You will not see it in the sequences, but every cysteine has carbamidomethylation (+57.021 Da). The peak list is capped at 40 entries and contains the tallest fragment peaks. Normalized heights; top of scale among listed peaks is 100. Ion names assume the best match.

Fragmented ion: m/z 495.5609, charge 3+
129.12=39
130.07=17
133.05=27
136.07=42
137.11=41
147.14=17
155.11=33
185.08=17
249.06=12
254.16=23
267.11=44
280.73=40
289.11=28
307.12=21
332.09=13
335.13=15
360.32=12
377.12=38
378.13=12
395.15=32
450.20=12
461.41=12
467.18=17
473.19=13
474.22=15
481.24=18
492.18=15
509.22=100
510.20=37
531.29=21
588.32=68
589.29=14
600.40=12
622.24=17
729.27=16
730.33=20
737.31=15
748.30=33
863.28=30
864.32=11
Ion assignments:
y1 155.11
y2 254.16
y4 474.22
y5 531.29
y6 588.32
y7 748.30
y8 863.28
b2 267.11
b3 395.15
b4 509.22
b5 622.24
b6 737.31
b2-H2O 249.06
b3-H2O 377.12
b4-NH3 492.18
b6-H2O^2 360.32
a4 481.24
imm(Y) 136.07
b4 isotope 510.20
y6 isotope 589.29
y8 isotope 864.32
Call: HEQNIDCGGGYVK[+8.0142]
Chance of being right: 0.99
Modified residues: a heavy SILAC label on K13
Molecular formula: C55[13C]6H93N17[15N]2O22S
Backbone bonds with an ion: 10 of 12
Protein's organism: Homo sapiens
Observed mass: 1483.661 Da

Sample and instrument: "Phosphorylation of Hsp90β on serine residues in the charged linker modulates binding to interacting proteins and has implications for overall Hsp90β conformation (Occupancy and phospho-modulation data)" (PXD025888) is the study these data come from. The sample was obtained from Homo sapiens. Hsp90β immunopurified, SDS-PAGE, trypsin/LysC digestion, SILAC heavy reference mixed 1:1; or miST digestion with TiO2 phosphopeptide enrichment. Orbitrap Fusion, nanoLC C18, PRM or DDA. Note that the instrument was Orbitrap Fusion. The fragment scans are low resolution (about ±0.5 m/z).